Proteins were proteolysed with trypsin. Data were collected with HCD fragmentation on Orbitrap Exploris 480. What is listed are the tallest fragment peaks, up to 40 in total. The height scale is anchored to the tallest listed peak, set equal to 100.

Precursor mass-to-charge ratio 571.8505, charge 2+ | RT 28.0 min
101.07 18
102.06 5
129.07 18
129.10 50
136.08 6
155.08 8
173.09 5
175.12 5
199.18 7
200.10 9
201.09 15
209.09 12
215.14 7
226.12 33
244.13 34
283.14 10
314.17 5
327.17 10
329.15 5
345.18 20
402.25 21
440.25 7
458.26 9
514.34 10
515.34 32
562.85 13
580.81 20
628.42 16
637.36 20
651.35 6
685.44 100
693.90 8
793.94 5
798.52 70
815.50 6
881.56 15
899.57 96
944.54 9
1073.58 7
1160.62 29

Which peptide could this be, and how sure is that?
DKTLGIIGLGR
Match probability: 99%

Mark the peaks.
175.12 y1, 215.14 int(TL), 226.12 b2-H2O, 244.13 b2, 327.17 b3-H2O, 345.18 b3, 402.25 y4, 440.25 b4-H2O, 458.26 b4, 514.34 y10++, 515.34 y5, 562.85 parent-H2O++, 628.42 y6, 685.44 y7, 798.52 y8, 881.56 y9-H2O, 899.57 y9